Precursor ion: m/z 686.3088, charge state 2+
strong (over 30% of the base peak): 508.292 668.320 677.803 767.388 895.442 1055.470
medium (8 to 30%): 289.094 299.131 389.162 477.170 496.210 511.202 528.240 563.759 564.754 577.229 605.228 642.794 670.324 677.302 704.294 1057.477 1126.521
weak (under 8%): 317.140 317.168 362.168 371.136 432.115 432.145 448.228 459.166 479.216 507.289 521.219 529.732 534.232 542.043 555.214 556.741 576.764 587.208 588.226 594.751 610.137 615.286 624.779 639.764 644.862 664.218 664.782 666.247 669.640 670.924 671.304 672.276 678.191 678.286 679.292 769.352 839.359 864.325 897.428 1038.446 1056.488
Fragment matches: y4 = 508.292, y5 +C[Carbamidomethyl] = 668.320, y6 +V = 767.388, y7 +Q = 895.442, y7^2 = 448.228, y8 +C[Carbamidomethyl] = 1055.470, y8^2 = 528.240, y9 +A = 1126.521, y9^2 = 563.759, y11^2 +GT = 642.794, b4 = 317.140, b5 +C[Carbamidomethyl] = 477.170, b6 +Q = 605.228, b7 +V = 704.294, b8 +C[Carbamidomethyl] = 864.325, y8-NH3 = 1038.446, b4-H2O = 299.131, b5-H2O = 459.166, b6-H2O = 587.208, a6 = 577.229, precursor-H2O^2 = 677.302, precursor-NH3^2 = 677.803, int C[Carbamidomethyl]Q = 289.094
Putative IDs:
* SGTAC[Carbamidomethyl]QVC[Carbamidomethyl]PVHR 0.99
Modifications: carbamidomethylation on C5 and carbamidomethylation on C8 | Elemental formula: C54H90N20O18S2 | Precursor error: -11.1 ppm | Measured neutral mass: 1370.603 Da | Stretches of unproven order: G2-T3, P9-R12

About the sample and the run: Sample conditions: organism: Macaca fascicularis; material: sperm. The proteins underwent trypsin digestion. Measurements were performed with timsTOF Pro as the instrument.